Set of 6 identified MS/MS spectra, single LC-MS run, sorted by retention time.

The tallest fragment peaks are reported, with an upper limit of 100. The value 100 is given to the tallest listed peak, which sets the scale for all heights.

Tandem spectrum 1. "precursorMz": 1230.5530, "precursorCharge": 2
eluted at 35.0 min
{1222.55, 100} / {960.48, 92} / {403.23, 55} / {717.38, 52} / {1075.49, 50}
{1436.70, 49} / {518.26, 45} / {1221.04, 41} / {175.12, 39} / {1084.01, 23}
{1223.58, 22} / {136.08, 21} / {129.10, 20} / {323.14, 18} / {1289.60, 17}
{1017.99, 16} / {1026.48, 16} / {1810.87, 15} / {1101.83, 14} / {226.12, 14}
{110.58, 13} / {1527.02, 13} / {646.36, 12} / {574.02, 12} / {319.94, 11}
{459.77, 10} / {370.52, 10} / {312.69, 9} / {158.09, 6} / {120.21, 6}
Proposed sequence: YEDNKGSNDTIFDNEAKDVER isolated at M+1 (probable)
Precursor neutral mass: 2459.091 Da (M+1 peak)
Annotated peaks: 136.08 imm(Y), 158.09 y1-NH3, 175.12 y1, 403.23 y3, 518.26 y4, 646.36 y5, 717.38 y6, 960.48 y8, 1017.99 y18-NH3++, 1026.48 y18++, 1075.49 y9, 1084.01 y19++, 1221.04 precursor-H2O++, 1222.55 y10, 1436.70 y12

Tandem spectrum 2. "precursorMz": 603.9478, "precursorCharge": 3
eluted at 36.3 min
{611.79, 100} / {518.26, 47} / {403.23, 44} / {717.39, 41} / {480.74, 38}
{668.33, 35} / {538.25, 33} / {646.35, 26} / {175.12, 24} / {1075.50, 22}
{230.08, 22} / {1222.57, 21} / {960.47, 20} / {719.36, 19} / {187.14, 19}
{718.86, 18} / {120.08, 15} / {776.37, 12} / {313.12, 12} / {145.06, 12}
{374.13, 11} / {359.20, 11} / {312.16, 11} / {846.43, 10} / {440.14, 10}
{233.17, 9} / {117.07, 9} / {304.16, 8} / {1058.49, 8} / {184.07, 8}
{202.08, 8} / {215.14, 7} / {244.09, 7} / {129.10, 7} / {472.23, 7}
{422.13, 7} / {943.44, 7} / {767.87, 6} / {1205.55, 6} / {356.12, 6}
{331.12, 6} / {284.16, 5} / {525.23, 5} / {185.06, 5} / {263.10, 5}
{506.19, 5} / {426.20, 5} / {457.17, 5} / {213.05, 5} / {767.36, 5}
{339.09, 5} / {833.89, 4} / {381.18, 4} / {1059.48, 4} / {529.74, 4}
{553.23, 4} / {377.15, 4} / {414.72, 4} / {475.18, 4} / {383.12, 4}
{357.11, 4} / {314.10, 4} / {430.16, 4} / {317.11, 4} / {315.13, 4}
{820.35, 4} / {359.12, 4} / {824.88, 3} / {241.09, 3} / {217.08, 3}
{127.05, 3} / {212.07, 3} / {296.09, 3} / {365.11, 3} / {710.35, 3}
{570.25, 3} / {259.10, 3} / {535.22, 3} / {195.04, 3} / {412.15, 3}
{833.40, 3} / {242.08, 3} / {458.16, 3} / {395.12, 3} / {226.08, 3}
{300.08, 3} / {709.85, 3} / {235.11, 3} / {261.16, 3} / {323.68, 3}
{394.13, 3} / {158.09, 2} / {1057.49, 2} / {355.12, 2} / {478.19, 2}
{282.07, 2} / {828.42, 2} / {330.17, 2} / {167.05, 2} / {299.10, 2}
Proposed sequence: GSNDTIFDNEAKDVER (confident)
Precursor neutral mass: 1808.822 Da
Annotated peaks: 117.07 a2, 120.08 imm(F), 127.05 b2-H2O, 145.06 b2, 158.09 y1-NH3, 175.12 y1, 184.07 internal-SN-H2O, 187.14 internal-TI-CO, 202.08 internal-SN, 215.14 internal-TI, 217.08 internal-DT, 226.08 internal-NE-H2O, 230.08 internal-ND, 233.17 internal-IF-CO, 235.11 internal-FD-CO, 241.09 b3-H2O, 242.08 b3-NH3, 244.09 internal-NE, 259.10 b3, 261.16 internal-IF, 263.10 internal-FD, 299.10 internal-SND-H2O, 304.16 y2, 312.16 internal-DTI-H2O, 313.12 internal-NDT-H2O, 315.13 internal-NEA, 317.11 internal-SND, 323.68 y5++, 330.17 internal-DTI, 331.12 internal-NDT, 356.12 b4-H2O, 357.11 b4-NH3, 359.12 internal-DNE, 359.20 y6++, 374.13 b4, 377.15 internal-FDN, 403.23 y3, 414.72 y7-H2O++, 430.16 internal-DNEA, 457.17 b5-H2O, 458.16 b5-NH3, 472.23 y8-NH3++, 475.18 b5, 480.74 y8++, 506.19 internal-FDNE, 518.26 y4, 529.74 y9-NH3++, 538.25 y9++, 570.25 b6-H2O, 611.79 y10++, 646.35 y5, 668.33 y11++, 709.85 y12-H2O++, 710.35 y12-NH3++, 717.39 y6, 718.86 y12++, 719.36 y12++ M+1, 767.36 y13-H2O++, 767.87 y13-H2O++ M+1, 776.37 y13++, 824.88 y14-NH3++, 828.42 y7-H2O, 833.40 y14++, 833.89 y14++ M+1, 846.43 y7, 943.44 y8-NH3, 960.47 y8, 1057.49 y9-H2O, 1075.50 y9, 1205.55 y10-NH3, 1222.57 y10

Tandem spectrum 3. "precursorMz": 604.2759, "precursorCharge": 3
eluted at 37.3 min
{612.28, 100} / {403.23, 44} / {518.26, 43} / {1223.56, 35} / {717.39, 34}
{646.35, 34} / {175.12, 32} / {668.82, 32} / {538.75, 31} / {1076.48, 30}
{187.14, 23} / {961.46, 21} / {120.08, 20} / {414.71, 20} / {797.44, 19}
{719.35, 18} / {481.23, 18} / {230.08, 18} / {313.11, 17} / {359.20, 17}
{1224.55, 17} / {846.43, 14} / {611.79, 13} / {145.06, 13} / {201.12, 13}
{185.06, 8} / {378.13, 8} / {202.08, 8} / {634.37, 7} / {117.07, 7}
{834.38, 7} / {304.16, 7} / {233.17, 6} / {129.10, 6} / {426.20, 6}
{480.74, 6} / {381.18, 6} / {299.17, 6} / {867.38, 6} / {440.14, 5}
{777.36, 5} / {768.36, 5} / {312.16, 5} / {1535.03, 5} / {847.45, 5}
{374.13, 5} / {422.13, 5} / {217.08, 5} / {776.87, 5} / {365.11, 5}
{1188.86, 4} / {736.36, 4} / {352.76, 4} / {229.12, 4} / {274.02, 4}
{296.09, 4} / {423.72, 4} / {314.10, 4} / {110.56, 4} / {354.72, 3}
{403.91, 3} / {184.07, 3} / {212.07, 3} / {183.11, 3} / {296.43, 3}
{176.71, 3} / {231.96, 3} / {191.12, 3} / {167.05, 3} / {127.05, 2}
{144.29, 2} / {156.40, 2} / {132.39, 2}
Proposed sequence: GSNDTIFDN(deam)EAKDVER (confident)
Precursor neutral mass: 1809.806 Da
Annotated peaks: 117.07 a2, 120.08 imm(F), 127.05 b2-H2O, 145.06 b2, 175.12 y1, 184.07 internal-SN-H2O, 201.12 internal-VE-CO, 202.08 internal-SN, 217.08 internal-DT, 229.12 internal-VE, 230.08 internal-ND, 304.16 y2, 359.20 y6++, 374.13 b4, 378.13 internal-FDN(deam), 403.23 y3, 414.71 y7-H2O++, 423.72 y7++, 481.23 y8++, 518.26 y4, 538.75 y9++, 612.28 y10++, 646.35 y5, 668.82 y11++, 717.39 y6, 719.35 y12++, 776.87 y13++, 777.36 y13++ M+1, 846.43 y7, 961.46 y8, 1076.48 y9, 1223.56 y10

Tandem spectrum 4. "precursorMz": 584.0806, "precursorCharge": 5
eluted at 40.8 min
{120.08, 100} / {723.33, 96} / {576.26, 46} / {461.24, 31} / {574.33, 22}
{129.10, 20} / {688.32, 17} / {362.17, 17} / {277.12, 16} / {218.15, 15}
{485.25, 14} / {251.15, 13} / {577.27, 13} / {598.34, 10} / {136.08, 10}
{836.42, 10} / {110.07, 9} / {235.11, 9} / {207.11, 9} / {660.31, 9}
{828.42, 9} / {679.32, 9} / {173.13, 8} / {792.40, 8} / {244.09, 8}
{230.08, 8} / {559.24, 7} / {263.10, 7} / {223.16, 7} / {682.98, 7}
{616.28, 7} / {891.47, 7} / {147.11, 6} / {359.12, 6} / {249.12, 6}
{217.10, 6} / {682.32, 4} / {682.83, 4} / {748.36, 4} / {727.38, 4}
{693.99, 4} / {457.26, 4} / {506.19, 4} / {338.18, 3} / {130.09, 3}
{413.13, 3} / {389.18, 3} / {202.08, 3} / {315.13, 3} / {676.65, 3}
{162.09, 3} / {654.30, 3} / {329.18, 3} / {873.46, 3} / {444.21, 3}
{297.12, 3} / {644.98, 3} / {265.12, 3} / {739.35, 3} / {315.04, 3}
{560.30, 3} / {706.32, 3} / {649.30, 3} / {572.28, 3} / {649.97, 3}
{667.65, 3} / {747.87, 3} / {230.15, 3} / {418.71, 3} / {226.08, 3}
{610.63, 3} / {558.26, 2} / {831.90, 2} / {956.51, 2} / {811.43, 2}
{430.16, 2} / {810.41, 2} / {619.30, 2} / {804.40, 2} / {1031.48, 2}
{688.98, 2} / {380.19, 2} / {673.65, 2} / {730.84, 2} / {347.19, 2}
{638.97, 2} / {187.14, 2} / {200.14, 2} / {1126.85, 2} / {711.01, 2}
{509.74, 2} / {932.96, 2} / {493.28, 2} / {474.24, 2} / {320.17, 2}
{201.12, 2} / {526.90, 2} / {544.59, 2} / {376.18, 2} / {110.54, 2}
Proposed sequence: FSIHIETKYEDNKGSNDTIFDNEAK isolated at M+1 (probable)
Precursor neutral mass: 2915.367 Da (M+1 peak)
Annotated peaks: 110.07 imm(H), 120.08 imm(F), 129.10 y1-H2O, 130.09 y1-NH3, 136.08 imm(Y), 147.11 y1, 200.14 y2-H2O, 201.12 y2-NH3, 202.08 internal-SN, 207.11 a2, 217.10 b2-H2O, 218.15 y2, 223.16 internal-IH-CO, 226.08 internal-NE-H2O, 230.08 internal-DN, 230.15 internal-TK, 235.11 b2, 244.09 internal-NE, 251.15 internal-IH, 263.10 internal-FD, 297.12 internal-NEA-H2O, 315.13 internal-NEA, 320.17 internal-SIH-H2O, 329.18 y3-H2O, 338.18 internal-SIH, 347.19 y3, 359.12 internal-EDN, 362.17 y6++, 380.19 internal-HIE, 418.71 y7++, 430.16 internal-DNEA, 444.21 y4-NH3, 457.26 a4, 461.24 y4, 485.25 b4, 506.19 internal-FDNE, 558.26 y5-H2O, 559.24 y5-NH3, 560.30 b9++, 576.26 y5, 598.34 b5, 660.31 b17+++, 682.32 b11++, 693.99 b18+++, 723.33 y6, 727.38 b6, 730.84 b12-NH3++, 739.35 b12++, 810.41 b7-H2O, 828.42 b7, 831.90 b14++, 836.42 y7, 956.51 b8, 1031.48 b18-H2O++

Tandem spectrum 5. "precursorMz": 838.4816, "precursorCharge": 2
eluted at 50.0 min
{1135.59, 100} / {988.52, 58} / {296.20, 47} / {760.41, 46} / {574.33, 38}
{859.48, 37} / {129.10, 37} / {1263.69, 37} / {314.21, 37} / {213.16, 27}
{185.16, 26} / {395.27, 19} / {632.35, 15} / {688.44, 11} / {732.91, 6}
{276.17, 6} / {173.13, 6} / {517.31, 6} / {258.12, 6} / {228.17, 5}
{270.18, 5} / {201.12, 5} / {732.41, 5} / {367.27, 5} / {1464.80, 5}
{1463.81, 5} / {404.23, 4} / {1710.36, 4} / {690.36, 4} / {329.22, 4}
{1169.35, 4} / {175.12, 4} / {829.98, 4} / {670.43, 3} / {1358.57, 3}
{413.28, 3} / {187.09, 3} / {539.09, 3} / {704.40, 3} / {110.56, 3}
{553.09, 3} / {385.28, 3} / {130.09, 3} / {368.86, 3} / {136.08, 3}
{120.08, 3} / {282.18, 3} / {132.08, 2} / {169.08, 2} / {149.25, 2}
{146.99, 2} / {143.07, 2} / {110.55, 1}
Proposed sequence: LVTVKFEVWGLQTR (confident)
Precursor neutral mass: 1674.949 Da
Annotated peaks: 120.08 imm(F), 173.13 internal-VT-CO, 175.12 y1, 185.16 a2, 201.12 internal-VT, 213.16 b2, 228.17 internal-VK, 276.17 y2, 296.20 b3-H2O, 314.21 b3, 329.22 internal-TVK, 385.28 a4, 395.27 b4-H2O, 404.23 y3, 413.28 b4, 517.31 y4, 574.33 y5, 632.35 y10++, 670.43 b6-H2O, 688.44 b6, 732.41 y12++, 732.91 y12++ M+1, 760.41 y6, 859.48 y7, 988.52 y8, 1135.59 y9, 1263.69 y10, 1463.81 y12, 1464.80 y12 M+1

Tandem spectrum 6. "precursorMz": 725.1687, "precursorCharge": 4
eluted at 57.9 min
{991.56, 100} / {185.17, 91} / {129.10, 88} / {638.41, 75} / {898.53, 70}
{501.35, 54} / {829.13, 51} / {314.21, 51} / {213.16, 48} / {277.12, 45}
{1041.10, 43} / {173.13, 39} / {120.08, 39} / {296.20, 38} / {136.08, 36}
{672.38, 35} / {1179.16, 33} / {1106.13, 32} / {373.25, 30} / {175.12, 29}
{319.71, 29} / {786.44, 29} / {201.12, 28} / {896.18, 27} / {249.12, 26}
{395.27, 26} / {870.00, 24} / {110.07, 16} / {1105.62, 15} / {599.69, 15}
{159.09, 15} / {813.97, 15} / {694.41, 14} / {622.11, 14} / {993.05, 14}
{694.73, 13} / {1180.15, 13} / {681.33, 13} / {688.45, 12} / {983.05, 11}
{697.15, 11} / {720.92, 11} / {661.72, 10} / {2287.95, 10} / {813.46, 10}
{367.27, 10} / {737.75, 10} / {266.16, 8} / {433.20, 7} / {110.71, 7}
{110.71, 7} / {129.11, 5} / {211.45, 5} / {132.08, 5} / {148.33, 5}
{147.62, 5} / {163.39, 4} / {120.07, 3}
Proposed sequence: LVTVKFEVWGLQTRVEQFVHKVVR (confident)
Precursor neutral mass: 2896.646 Da
Annotated peaks: 110.07 imm(H), 120.08 imm(F), 159.09 imm(W), 173.13 internal-VT-CO, 175.12 y1, 185.17 a2, 201.12 internal-VT, 213.16 b2, 249.12 internal-FE-CO, 266.16 internal-HK, 277.12 internal-FE, 296.20 b3-H2O, 314.21 b3, 319.71 y5++, 373.25 y3, 395.27 b4-H2O, 501.35 y4, 638.41 y5, 688.45 b6, 694.41 y17+++, 720.92 precursor-NH3++++, 786.44 y19+++, 813.46 y13++, 813.97 y13++ M+1, 829.13 y20+++, 870.00 y14++, 898.53 y15++, 983.05 y16-NH3++, 991.56 y16++, 1041.10 y17++, 1105.62 y18++, 1179.16 y19++

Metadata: The specimen is from Homo sapiens. Peptides were generated by digestion with trypsin. Fragmentation type: HCD.